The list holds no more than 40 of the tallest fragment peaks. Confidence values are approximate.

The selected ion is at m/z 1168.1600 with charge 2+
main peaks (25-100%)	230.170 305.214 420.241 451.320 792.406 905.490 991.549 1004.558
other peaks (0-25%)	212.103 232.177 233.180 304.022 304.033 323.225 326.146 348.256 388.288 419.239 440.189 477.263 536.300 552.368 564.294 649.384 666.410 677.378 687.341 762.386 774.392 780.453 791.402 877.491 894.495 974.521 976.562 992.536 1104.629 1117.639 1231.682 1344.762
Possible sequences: {"(tmtpro)-DGSIDLVINLPNNNTK(tmtpro)": "secure, 99%"}
Molecular formula: C89[13C]14H173N23[15N]4O33
Error: +0.6 ppm
Intensity explained: 83%
Bond coverage: 15 of 15
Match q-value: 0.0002
From protein: Carbamoyl-phosphate synthase [ammonia], mitochondrial (Cps1, P07756)
Residues: 1429-1444
Taxon: Rattus norvegicus
Ion assignments: internal PN at 212.103 | tag ion at 305.214 | internal PNN at 326.146 | b1 at 420.241 | internal PNNN at 440.189 | y1 at 451.320 | b2 at 477.263 | a3 at 536.300 | y2 at 552.368 | b3 at 564.294 | y3-NH3 at 649.384 | y3 at 666.410 | b4 at 677.378 | b5-H2O at 774.392 | y4 at 780.453 | b5 at 792.406 | a6 at 877.491 | y5 at 894.495 | b6 at 905.490 | y6-NH3 at 974.521 | a7 at 976.562 | y6 at 991.549 | b7 at 1004.558 | y7 at 1104.629 | b8 at 1117.639 | b9 at 1231.682 | b10 at 1344.762

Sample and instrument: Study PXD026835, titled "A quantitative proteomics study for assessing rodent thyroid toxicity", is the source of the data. The sample was sourced from Rattus norvegicus. Experimental condition: strain: Wistar (RjHan:WI), male; material: liver; fraction: 1. Protein digestion was performed with trypsin. Acquisition: HCD on Q Exactive HF.